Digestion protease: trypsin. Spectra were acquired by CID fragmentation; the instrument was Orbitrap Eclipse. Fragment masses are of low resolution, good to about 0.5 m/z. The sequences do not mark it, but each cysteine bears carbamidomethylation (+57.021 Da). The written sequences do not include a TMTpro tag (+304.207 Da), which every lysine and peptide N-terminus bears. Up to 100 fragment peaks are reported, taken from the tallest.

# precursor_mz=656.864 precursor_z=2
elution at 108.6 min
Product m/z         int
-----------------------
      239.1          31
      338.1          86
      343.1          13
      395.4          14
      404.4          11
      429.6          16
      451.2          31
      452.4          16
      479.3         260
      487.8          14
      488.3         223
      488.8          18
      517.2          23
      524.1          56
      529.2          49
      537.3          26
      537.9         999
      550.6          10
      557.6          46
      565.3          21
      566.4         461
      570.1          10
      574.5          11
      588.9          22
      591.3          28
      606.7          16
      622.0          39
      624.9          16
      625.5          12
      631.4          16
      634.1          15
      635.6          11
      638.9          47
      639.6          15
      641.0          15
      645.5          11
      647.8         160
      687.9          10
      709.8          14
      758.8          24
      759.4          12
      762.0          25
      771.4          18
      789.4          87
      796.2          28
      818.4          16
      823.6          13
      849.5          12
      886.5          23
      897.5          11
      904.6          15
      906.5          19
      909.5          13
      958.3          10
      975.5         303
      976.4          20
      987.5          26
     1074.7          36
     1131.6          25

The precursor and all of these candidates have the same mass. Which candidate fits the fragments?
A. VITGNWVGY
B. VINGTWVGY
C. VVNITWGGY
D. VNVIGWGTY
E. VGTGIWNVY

Answer: B

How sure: 0.99
Fragment matches:
- 239.1: y2
- 338.1: y3
- 517.2: b2
- 524.1: y4
- 647.8: precursor-H2O++
- 789.4: b5
- 796.2: y7
- 975.5: b6
- 976.4: b6 isotope
- 1074.7: b7
- 1131.6: b8